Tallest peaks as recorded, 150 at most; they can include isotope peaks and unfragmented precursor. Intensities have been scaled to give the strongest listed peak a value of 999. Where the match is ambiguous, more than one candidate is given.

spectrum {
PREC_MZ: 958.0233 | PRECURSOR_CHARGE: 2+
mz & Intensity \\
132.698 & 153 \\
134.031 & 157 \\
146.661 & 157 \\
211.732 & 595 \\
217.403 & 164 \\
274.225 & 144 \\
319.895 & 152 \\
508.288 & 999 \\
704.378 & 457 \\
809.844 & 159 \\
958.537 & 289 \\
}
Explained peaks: 508.29 b5, 704.38 y11 2+
Top candidate: IVSHAEDQKLRTYQVK (possible)
Precursor neutral mass: 1914.032 Da

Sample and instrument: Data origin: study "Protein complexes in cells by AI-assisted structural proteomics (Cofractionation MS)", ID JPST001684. The sample under study is from Bacillus subtilis subsp. subtilis str. 168. Sample details: strain: 168. Protease: trypsin. MS instrument: Q Exactive.